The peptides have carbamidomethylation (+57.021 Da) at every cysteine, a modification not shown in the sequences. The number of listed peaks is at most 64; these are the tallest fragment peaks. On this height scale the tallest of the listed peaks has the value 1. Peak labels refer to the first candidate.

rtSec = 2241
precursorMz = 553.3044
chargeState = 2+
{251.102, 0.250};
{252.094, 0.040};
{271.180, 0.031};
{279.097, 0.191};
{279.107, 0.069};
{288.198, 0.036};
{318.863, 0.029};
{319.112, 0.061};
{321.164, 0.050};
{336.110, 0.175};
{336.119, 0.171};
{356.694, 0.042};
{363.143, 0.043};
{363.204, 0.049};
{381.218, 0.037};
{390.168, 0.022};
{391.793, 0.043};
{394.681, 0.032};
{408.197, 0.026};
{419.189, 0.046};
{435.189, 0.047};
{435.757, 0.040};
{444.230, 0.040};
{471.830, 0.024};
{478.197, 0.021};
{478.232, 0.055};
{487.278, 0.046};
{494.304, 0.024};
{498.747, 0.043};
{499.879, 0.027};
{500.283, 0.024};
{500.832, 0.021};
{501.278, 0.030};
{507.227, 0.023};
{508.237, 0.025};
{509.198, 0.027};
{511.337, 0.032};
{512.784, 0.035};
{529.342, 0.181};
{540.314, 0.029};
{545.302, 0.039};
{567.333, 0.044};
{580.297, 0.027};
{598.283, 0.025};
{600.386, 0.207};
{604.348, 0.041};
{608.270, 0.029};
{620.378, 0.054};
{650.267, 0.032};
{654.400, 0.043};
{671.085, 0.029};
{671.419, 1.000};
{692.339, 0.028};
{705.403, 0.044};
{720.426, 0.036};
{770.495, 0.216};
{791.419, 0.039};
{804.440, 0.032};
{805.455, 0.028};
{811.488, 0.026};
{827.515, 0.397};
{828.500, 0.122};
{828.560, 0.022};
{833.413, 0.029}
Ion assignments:
y2	288.198
y4	529.342
y5	600.386
y6	671.419
y7	770.495
y8	827.515
b2	279.097
b3	336.119
b4	435.189
y2-NH3	271.180
y4-H2O	511.337
y6-NH3	654.400
y9-NH3 2+	487.278
a2	251.102
Assignment: DYGVAAQILR
ID confidence: 99%
PTMs: none
Chemical formula: C49H80N14O15
Calculated mass: 1104.5928 Da
Explained intensity: 59%
Bonds covered: 6 of 9
Source protein: Multifunctional fusion protein (ribA, A0A0H3C6U2)
Precursor neutral mass: 1104.594 Da
Order not shown by the fragments: D1-Y2, Q7-I8, L9-R10

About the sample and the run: Sample organism: Caulobacter vibrioides NA1000. The sample: strain: NA1000; medium: PYE. Protease: trypsin. Instrument = timsTOF Pro.